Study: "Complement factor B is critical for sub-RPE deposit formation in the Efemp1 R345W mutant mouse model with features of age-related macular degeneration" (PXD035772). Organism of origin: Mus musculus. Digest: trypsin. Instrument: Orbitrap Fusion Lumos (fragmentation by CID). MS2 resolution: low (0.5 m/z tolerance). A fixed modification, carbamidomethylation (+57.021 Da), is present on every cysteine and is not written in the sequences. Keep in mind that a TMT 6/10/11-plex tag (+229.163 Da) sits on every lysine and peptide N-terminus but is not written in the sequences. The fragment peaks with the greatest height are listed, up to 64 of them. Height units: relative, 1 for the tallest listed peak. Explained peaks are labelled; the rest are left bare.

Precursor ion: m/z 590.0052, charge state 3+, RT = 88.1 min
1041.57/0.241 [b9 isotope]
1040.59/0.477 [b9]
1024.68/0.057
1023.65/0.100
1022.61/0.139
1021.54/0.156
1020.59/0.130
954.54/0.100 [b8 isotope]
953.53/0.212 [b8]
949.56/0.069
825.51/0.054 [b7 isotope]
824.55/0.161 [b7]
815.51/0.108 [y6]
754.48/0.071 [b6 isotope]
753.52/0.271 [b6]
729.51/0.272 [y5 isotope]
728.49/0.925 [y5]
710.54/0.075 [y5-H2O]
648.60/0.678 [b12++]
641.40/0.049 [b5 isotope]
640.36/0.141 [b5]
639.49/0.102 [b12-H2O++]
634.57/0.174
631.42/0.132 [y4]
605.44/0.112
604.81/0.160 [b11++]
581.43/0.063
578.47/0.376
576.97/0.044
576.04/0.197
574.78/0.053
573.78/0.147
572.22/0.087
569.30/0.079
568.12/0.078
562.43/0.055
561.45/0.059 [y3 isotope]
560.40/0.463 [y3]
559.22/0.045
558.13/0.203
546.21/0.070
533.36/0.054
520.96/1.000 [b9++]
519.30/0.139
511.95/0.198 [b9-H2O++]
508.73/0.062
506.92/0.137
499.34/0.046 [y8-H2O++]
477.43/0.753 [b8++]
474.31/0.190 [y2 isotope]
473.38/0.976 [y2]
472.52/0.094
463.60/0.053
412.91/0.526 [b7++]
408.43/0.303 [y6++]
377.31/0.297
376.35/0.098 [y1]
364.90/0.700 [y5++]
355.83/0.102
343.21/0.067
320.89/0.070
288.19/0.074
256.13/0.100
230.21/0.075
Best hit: GAPNALAESPASPK [0.99]
Chemical formula: C72[13C]8H132N18[15N]2O24
Monoisotopic mass: 1766.9932 Da
Error: +0.3 ppm
Intensity explained: 72%
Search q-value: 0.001
From protein: Nascent polypeptide-associated complex subunit alpha, muscle-specific form (Naca, P70670)
Residues: 1274-1287
Taxon: Mus musculus
Observed mass: 1766.994 Da
Residues the ladder does not order: G1-A5